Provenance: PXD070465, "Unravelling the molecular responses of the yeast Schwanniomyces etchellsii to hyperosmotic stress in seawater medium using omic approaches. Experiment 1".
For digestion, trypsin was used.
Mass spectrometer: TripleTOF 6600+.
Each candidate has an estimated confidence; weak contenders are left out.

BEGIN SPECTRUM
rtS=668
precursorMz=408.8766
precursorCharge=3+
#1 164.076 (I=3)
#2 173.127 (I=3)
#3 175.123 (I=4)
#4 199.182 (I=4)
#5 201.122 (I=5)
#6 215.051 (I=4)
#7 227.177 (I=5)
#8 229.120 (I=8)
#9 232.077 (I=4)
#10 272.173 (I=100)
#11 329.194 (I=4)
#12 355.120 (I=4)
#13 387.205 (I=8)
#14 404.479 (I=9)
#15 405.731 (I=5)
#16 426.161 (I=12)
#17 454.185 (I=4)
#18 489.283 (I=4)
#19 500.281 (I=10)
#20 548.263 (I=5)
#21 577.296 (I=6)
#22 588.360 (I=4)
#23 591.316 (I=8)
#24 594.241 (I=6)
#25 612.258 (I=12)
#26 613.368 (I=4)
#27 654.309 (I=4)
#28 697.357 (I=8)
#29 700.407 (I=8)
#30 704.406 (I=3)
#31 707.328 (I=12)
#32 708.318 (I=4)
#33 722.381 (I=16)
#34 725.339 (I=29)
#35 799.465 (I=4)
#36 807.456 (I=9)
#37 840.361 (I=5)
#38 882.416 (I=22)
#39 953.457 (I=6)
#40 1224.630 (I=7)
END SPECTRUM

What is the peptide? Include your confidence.
AC[Carbamidomethyl]GHVSIIDPR (confidence 0.99)

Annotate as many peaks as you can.
y1 (175.123); II-28 internal (199.182); II internal (227.177); ID internal (229.120); b2 (232.077); y2 (272.173); C[Carbamidomethyl]GH internal (355.120); y3 (387.205); b4 (426.161); y4 (500.281); y10^2 (577.296); b6-18 (594.241); b6 (612.258); y5 (613.368); y6 (700.407); b7-18 (707.328); b7 (725.339); y7 (799.465); b9 (953.457); prec (1224.630)

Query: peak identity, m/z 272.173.
The annotation at m/z 272.173 is y2, which stands for the last 2 residues (PR), charge 1+.

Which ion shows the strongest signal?
Identity of m/z 272.173: y2 - the last 2 residues (PR), charge 1+.